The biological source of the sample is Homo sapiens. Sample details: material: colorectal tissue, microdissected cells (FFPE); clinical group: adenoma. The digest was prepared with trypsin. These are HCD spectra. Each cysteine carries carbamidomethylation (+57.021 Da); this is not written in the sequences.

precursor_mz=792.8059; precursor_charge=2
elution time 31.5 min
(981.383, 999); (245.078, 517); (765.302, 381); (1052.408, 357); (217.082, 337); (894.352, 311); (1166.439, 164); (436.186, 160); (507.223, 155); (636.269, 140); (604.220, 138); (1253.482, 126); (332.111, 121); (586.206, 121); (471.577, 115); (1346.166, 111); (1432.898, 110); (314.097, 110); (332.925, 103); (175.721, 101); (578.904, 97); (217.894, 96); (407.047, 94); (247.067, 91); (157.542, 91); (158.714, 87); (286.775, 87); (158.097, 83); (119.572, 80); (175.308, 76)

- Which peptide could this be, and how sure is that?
  1) N(deam)ESSNASEEEACEK (99%)

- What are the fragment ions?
  436.186	y3 +CEK
507.223	y4 +A
636.269	y5 +E
765.302	y6 +E
894.352	y7 +E
981.383	y8 +S
1052.408	y9 +A
1253.482	y11 +SN
245.078	b2 +N(deam)E
332.111	b3 +S
604.220	b6 +SNA
314.097	b3-H2O
586.206	b6-H2O
217.082	a2

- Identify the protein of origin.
  Ran-binding protein 3 (RANBP3, Q9H6Z4), residues 238 to 251.

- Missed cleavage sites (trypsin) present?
  No.

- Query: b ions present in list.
  b2, b3 and b6.